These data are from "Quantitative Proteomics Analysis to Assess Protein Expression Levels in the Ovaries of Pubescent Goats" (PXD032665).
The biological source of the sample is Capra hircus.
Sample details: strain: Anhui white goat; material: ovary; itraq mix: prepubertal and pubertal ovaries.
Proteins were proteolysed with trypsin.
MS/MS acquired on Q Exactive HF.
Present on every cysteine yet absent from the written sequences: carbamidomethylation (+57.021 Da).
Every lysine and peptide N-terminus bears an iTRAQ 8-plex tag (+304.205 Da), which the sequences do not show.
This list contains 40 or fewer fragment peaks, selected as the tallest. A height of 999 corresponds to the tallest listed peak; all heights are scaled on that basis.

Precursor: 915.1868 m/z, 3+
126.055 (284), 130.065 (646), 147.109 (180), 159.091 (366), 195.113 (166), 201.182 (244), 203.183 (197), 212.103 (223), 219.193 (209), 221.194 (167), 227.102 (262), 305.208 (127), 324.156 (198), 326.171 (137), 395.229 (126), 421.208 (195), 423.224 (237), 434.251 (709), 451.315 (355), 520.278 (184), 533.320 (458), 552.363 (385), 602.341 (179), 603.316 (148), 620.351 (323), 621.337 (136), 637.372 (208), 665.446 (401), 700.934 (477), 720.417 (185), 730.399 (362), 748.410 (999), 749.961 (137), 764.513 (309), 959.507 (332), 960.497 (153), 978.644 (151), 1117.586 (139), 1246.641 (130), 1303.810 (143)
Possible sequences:
1) EVSQPNWTPPPEVTLVLTK: 99%
Mods: only the fixed ones | Chemical formula: C112[13C]14H203N29[15N]2O36 | Cleavages seen: 13 of 18 | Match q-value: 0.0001 | Observed mass: 2742.539 Da
Ions assigned:
| m/z | ion |
|---|---|
| 748.410 | b4 |
| 434.251 | b1 |
| 700.934 | y10²⁺ |
| 533.320 | b2 |
| 665.446 | y3 |
| 552.363 | y2 |
| 159.091 | W immonium |
| 730.399 | b4-H2O |
| 451.315 | y1 |
| 959.507 | b6 |
| 620.351 | b3 |
| 764.513 | y4 |
| 227.102 | int(PE) |
| 423.224 | int(PPEV) |
| 212.103 | int(PN) |
| 324.156 | int(PPE) |
| 421.208 | int(PPPE) |
| 720.417 | a4 |
| 602.341 | b3-H2O |
| 195.113 | int(PP) |
| 978.644 | y6 |
| 1303.810 | y9 |
| 326.171 | int(PEV) |
| 1246.641 | b8 |
| 305.208 | whole tag |